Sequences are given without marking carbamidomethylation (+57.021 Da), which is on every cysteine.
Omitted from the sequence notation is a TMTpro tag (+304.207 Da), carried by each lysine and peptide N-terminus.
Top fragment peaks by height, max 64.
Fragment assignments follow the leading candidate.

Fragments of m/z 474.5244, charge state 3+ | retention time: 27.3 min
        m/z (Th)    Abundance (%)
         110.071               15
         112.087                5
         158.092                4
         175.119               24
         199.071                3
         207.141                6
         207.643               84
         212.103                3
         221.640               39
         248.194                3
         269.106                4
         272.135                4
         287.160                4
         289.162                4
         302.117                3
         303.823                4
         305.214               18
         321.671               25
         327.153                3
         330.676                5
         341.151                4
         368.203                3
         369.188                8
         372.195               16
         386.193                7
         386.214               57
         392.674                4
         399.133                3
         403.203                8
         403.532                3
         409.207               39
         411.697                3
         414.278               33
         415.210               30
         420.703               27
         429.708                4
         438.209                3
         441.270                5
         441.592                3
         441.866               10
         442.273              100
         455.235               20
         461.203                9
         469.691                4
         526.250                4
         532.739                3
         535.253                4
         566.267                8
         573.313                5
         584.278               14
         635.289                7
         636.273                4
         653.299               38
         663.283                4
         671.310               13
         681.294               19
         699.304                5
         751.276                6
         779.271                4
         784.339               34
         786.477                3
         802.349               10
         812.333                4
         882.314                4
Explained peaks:
175.119: y1 +R
289.162: y2 +N
386.214: y3 +P
442.273: b1 +H
221.640: b1^2+
573.313: b2 +M
287.160: b2^2+
158.092: y1-NH3
272.135: y2-NH3
368.203: y3-H2O
369.188: y3-NH3
455.235: y4-H3PO4
584.278: y5-H3PO4
751.276: y6-H3PO4
882.314: y7-H3PO4
321.671: b3-H3PO4^2+
386.193: b4-H3PO4^2+
469.691: b5-H3PO4^2+
414.278: a1
441.866: p-H3PO4^3+
212.103: internal PN
110.071: immonium H
112.087: immonium R-NH3
305.214: whole tag
Possible sequences: {"HMS(ph)ES(ph)PNR": "very strong, 99%"}
Molecular formula: C45[13C]7H87N15[15N]2O23P2S
Precursor error: -1.3 ppm
Bonds covered: 5 of 7
Protein's organism: Mus musculus
Measured neutral mass: 1420.551 Da

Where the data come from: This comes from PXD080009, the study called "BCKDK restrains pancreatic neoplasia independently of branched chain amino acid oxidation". Sampled organism(s): Mus musculus. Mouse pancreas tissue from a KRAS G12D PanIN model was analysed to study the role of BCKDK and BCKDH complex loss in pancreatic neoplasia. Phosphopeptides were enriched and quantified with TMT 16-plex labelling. Sample conditions: material: pancreas tissue; extract: phosphopeptide enrichment (Fe-NTA). Digestion was done with trypsin. The mass spectrometer used was Orbitrap Fusion Lumos, with HCD as the fragmentation method.